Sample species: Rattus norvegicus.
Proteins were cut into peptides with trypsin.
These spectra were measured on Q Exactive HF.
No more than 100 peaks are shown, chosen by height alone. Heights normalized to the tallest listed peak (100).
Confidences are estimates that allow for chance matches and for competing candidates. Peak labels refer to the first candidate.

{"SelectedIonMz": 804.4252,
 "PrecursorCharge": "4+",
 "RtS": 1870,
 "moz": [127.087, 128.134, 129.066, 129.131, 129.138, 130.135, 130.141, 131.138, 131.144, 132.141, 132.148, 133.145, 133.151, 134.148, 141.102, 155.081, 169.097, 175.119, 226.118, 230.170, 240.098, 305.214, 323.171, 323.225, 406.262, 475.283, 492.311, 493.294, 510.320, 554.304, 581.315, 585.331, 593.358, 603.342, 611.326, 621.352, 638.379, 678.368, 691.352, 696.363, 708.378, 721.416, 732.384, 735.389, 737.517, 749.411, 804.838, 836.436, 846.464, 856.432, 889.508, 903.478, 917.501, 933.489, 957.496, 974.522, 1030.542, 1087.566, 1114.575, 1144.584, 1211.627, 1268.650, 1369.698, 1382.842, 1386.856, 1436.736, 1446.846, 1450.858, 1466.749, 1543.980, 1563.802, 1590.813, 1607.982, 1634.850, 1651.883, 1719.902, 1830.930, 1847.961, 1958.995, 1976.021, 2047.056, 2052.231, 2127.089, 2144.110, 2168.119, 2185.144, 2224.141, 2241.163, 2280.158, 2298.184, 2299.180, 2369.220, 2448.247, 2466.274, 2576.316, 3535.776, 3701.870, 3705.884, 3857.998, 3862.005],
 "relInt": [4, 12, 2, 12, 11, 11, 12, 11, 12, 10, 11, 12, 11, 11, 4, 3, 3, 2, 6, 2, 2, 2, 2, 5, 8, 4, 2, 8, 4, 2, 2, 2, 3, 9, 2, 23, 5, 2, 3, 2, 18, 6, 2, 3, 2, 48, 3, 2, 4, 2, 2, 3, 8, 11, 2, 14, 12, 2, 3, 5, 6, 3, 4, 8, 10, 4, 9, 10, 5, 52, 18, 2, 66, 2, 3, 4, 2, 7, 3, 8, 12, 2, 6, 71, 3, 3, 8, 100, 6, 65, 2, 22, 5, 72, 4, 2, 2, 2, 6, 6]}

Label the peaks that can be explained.
y22 (2241.163) | y25 (2466.274) | y21 (2144.110) | y23 (2298.184) | b4 (749.411) | b3 (621.352) | y24 (2369.220) | y7 (708.378) | y16 (1563.802) | b7 (974.522) | reporter ion (129.131) | y20 (2047.056) | reporter ion (131.144) | y10 (1030.542) | reporter ion (128.134) | reporter ion (130.141) | reporter ion (133.145) | reporter ion (131.138) | y9 (933.489) | reporter ion (132.148) | reporter ion (133.151) | reporter ion (129.138) | reporter ion (134.148) | reporter ion (130.135) | reporter ion (132.141) | b3-18 (603.342) | b1 (406.262) | y22-17 (2224.141) | b2 (493.294) | y19 (1976.021) | b6 (917.501) | y18 (1847.961) | y21-17 (2127.089) | QP internal (226.118) | a4 (721.416) | y15 (1466.749) | y12 (1144.584) | GP-28 internal (127.087) | PA-28 internal (141.102) | b2-18 (475.283) | y17 (1719.902) | b5 (846.464) | y14 (1369.698) | PA internal (169.097) | b19 (2185.144) | b13 (1651.883) | y19-17 (1958.995) | y7-17 (691.352) | b19-17 (2168.119) | GP internal (155.081) | a3 (593.358) | AG internal (129.066) | y1 (175.119) | PAQQR internal (581.315) | PPAQQR internal (678.368) | b4-17 (732.384) | y5 (554.304) | PPQ internal (323.171) | b7-17 (957.496) | y11 (1087.566) | y6 (611.326) | y23+i (2299.180) | cleaved tag (305.214) | y18-17 (1830.930) | a6 (889.508) | b13-17 (1634.850) | y8 (836.436)

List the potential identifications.
[+304.2071]-TSQQPAGPPAQQRPPPQGGPPQPGPGPQR
Chance of being right: 99%